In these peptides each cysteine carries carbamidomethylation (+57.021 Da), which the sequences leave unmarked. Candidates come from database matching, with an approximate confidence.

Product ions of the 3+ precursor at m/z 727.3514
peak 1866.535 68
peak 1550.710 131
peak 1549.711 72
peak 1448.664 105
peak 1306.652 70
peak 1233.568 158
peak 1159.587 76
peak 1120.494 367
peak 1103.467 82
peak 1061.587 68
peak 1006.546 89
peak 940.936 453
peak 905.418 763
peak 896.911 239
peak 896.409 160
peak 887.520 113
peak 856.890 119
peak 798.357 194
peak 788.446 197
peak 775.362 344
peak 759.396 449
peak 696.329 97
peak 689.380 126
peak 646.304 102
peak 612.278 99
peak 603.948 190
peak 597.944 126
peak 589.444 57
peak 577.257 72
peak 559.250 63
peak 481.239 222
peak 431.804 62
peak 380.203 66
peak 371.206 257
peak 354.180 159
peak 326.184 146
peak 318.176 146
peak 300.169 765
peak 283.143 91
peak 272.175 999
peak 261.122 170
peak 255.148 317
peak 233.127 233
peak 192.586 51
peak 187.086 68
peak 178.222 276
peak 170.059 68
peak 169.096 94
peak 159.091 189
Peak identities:
ion	m/z
a2	272.18
b2	300.17
y16^2	905.42
y17^2	940.94
y9	1120.49
y14^2	775.36
b3	371.21
y16-NH3^2	896.91
internal PY-CO	233.13
y4	481.24
y6	798.36
y16^3	603.95
imm W	159.09
internal PY	261.12
y16-H2O^2	896.41
y10	1233.57
y3	318.18
y14 iso1	1550.71
y15^2	856.89
y13	1448.66
y5	612.28
y12^2	696.33
internal AP	169.10
y9-NH3	1103.47
y14	1549.71
internal PYTGSA	577.26
Peptide call: WLAPYTGSAIGQHWMYNGK - 99%
Molecular formula: C102H142N26O26S
Monoisotopic mass: 2179.0309 Da
Precursor error: +0.7 ppm
Cleavages seen: 12 of 18
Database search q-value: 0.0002
Organism: Mycolicibacterium smegmatis
Observed mass: 2179.032 Da
Order taken from the database: W1-L2, S8-A9, G11-H13, N17-K19

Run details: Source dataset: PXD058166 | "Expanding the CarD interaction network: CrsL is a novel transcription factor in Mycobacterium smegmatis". Species: Mycolicibacterium smegmatis. Experimental condition: material: cells; genotype: CarD-FLAG; treatment: anhydrotetracycline induction; dose: 1 ng/mL anhydrotetracycline; time: stationary phase (24 h); medium: Middlebrook 7H9 with 0.2% glycerol and 0.05% Tween 80; extract: anti-FLAG immunoprecipitation eluate. Proteins were digested with trypsin. Measured on Orbitrap Fusion Lumos (HCD).